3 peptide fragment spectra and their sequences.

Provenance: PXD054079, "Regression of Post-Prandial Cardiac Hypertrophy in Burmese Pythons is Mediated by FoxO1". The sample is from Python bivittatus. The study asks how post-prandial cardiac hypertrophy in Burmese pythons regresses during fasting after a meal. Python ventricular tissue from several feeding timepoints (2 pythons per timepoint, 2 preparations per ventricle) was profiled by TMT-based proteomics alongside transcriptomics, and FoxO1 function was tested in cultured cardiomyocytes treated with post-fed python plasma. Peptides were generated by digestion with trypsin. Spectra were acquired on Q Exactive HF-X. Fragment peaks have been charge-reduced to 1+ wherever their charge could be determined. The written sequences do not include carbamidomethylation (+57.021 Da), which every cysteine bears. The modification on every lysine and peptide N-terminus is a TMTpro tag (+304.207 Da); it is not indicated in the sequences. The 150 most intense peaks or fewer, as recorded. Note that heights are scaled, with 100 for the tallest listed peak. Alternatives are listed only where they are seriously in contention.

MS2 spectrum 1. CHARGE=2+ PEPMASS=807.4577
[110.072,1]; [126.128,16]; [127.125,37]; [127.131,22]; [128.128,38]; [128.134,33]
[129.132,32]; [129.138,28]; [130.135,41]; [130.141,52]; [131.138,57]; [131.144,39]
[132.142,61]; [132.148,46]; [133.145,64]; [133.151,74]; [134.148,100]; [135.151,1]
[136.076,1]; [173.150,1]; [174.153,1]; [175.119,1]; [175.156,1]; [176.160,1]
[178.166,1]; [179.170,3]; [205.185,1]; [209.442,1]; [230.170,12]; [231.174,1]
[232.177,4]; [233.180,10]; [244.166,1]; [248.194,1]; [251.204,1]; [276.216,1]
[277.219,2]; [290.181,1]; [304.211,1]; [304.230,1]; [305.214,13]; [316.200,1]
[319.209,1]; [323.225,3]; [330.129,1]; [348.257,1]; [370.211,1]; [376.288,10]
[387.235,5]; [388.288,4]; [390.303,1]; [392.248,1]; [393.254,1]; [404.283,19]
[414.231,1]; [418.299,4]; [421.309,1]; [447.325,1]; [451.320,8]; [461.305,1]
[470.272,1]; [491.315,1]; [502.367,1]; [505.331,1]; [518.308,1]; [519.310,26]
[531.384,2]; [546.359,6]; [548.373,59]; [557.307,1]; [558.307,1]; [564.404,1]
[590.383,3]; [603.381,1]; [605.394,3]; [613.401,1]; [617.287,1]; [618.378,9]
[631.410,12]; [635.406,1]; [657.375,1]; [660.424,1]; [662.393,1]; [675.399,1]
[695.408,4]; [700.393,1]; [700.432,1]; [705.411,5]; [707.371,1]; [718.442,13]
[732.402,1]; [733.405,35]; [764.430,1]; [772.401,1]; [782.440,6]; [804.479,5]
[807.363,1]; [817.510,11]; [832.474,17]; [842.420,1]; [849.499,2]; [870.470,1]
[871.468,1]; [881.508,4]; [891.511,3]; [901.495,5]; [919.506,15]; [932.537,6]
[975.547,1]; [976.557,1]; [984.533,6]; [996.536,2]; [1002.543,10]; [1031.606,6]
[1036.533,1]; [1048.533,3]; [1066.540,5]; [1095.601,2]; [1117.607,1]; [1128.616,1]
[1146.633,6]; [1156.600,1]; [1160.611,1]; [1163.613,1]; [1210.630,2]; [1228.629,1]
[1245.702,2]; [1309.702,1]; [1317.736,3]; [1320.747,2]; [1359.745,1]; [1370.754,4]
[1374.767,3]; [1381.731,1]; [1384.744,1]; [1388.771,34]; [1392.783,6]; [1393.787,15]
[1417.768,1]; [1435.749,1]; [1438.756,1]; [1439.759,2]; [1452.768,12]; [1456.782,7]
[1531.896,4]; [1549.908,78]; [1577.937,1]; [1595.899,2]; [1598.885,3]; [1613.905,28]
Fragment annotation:
y1	451.320
y2	548.373
y3	695.408
y4	782.440
y5	881.508
y6	996.536
y7	1095.601
y8	1210.630
b1	404.283
b2	519.310
b3	618.378
b4	733.405
b5	832.474
b6	919.506
b7	1066.540
y3-CH4SO	631.410
y4-CH4SO	718.442
y4-H2O	764.430
y5-CH4SO	817.510
y6-CH4SO	932.537
y7-CH4SO	1031.606
y8-CH4SO	1146.633
b6-H2O	901.495
b7-CH4SO	1002.543
b7-H2O	1048.533
a1	376.288
a2	491.315
a3	590.383
a4	705.411
a5	804.479
a6	891.511
p	1613.905
DVD internal	330.129
cleaved tag	305.214
reporter	126.128
reporter	127.125
reporter	127.131
reporter	128.128
reporter	128.134
reporter	129.132
reporter	129.138
reporter	130.135
reporter	130.141
reporter	131.138
reporter	131.144
reporter	132.142
reporter	132.148
reporter	133.145
reporter	133.151
reporter	134.148
reporter	135.151
Shortlist: {"VDVDVSM(+15.99)PK": "firm"}
Calculated monoisotopic mass: 1612.8991 Da
Intensity explained: 79%
Protein match: Protein AHNAK2 isoform X1 (AHNAK2, A0A9F5IB33)

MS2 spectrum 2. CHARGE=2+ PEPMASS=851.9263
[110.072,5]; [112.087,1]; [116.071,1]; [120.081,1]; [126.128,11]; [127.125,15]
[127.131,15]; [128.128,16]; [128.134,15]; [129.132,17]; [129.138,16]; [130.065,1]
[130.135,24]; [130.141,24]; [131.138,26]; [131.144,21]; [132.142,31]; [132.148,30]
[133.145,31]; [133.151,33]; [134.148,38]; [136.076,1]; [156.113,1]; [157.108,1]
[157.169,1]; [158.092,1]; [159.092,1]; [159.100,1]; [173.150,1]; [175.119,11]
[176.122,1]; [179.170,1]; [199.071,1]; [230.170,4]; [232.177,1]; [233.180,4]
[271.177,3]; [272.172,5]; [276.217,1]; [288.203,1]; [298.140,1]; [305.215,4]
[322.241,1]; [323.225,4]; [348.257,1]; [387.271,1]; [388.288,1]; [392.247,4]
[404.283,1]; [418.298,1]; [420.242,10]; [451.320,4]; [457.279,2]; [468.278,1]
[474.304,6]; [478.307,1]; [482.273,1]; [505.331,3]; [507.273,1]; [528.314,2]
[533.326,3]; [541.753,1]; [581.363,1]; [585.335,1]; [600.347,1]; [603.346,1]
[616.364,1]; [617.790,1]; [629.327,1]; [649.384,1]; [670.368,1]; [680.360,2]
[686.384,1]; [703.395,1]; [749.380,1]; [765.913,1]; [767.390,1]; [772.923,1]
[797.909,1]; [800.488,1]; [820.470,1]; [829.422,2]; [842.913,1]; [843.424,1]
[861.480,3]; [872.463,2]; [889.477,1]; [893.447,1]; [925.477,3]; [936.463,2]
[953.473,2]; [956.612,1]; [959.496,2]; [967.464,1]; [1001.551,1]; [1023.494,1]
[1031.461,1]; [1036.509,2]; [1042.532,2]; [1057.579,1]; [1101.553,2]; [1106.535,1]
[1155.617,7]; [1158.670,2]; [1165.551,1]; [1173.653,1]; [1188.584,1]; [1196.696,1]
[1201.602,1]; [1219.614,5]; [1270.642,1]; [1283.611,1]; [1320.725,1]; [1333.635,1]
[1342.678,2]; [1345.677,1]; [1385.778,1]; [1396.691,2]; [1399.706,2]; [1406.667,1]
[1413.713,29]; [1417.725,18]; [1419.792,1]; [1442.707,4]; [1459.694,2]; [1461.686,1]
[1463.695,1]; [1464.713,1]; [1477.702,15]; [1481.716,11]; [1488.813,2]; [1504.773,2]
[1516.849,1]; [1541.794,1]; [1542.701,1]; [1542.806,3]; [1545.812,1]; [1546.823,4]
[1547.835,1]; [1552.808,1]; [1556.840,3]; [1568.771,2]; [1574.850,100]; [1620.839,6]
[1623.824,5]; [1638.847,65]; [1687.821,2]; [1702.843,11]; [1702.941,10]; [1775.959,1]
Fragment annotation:
y1	175.119
y2	288.203
y3	387.271
y4	474.304
y5	603.346
y7	936.463
y8	1023.494
y10	1283.611
b1	420.242
b2	533.326
b3	680.360
b4	767.390
b5	953.473
y1-H2O	157.108
y1-NH3	158.092
y2-NH3	271.177
y4-NH3	457.279
y5-H2O	585.335
y6-CH4SO	686.384
y7-CH4SO	872.463
y8-CH4SO	959.496
y9-CH4SO	1106.535
y10-CH4SO	1219.614
b3-CH4SO	616.364
b4-CH4SO	703.395
b4-H2O	749.380
b5-CH4SO	889.477
b6-CH4SO	1036.509
b7-CH4SO	1165.551
a1	392.247
a2	505.331
a5	925.477
p	1702.843
Imm-R-NH3	112.087
Imm-W	159.092
cleaved tag	305.215
reporter	126.128
reporter	127.125
reporter	127.131
reporter	128.128
reporter	128.134
reporter	129.132
reporter	129.138
reporter	130.135
reporter	130.141
reporter	131.138
reporter	131.144
reporter	132.142
reporter	132.148
reporter	133.145
reporter	133.151
reporter	134.148
y1 isotope	176.122
Shortlist: {"DLM(+15.99)SWM(+15.99)ESVIR": "good"}
Calculated monoisotopic mass: 1701.8391 Da
Intensity explained: 54%
Protein match: Spectrin beta chain, erythrocytic-like (LOC103067093, A0A9F2WA83)
Protein positions: 1639-1649

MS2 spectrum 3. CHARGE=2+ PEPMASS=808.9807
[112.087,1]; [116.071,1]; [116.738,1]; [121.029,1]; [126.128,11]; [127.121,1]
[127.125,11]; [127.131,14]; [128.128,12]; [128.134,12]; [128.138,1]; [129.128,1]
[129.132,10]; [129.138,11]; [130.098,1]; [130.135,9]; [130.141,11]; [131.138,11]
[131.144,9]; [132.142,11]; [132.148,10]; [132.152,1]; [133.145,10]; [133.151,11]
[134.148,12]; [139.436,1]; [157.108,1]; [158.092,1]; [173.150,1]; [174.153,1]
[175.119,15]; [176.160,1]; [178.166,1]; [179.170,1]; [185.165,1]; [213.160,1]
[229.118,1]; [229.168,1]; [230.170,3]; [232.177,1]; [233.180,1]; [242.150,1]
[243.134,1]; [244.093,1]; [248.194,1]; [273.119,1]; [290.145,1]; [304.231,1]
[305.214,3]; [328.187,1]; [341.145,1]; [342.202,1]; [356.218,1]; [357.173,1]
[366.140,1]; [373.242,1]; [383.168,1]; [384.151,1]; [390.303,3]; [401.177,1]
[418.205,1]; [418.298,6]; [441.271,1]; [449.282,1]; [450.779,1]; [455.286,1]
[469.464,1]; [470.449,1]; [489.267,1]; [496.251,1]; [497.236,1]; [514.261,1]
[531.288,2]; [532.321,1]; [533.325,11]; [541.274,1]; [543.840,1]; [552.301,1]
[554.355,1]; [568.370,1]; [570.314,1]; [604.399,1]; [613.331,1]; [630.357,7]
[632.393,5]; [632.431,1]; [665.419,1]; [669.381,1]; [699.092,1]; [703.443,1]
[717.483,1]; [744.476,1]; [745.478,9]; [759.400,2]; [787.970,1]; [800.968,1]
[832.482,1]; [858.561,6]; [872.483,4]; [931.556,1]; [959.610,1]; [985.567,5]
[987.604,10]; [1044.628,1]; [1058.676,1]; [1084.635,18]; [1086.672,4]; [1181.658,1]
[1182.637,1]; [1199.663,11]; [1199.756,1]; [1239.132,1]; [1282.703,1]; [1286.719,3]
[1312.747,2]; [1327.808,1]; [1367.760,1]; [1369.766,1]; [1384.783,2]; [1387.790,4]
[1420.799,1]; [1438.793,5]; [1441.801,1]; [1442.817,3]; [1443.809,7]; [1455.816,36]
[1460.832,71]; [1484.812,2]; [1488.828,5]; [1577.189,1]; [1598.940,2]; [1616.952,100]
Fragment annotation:
y1	175.119
y2	290.145
y3	418.205
y4	531.288
y5	630.357
y6	759.400
y7	872.483
y8	985.567
y9	1084.635
y10	1199.663
b1	418.298
b2	533.325
b3	632.393
b4	745.478
b5	858.561
b6	987.604
b7	1086.672
b8	1199.756
b9	1327.808
y1-H2O	157.108
y1-NH3	158.092
y2-NH3	273.119
y3-NH3	401.177
y4-NH3	514.261
y5-NH3	613.331
y10-H2O	1181.658
y10-NH3	1182.637
a1	390.303
a3	604.399
a4	717.483
a6	959.610
a7	1058.676
p	1616.952
DVL internal	328.187
LEV internal	342.202
LLE internal	356.218
DVLL internal	441.271
VLLE internal	455.286
Imm-R-NH3	112.087
cleaved tag	305.214
reporter	126.128
reporter	127.121
reporter	127.125
reporter	127.131
reporter	128.128
reporter	128.134
reporter	128.138
reporter	129.128
reporter	129.132
reporter	129.138
reporter	130.135
reporter	130.141
reporter	131.138
reporter	131.144
reporter	132.142
reporter	132.148
reporter	132.152
reporter	133.145
reporter	133.151
reporter	134.148
Shortlist: {"IDVLLEVLQDR": "firm"}
Calculated monoisotopic mass: 1615.9470 Da
Intensity explained: 71%
Protein match: LOW QUALITY PROTEIN: coiled-coil domain-containing protein 141 (CCDC141, A0A9F2N2T5)
Protein positions: 220-230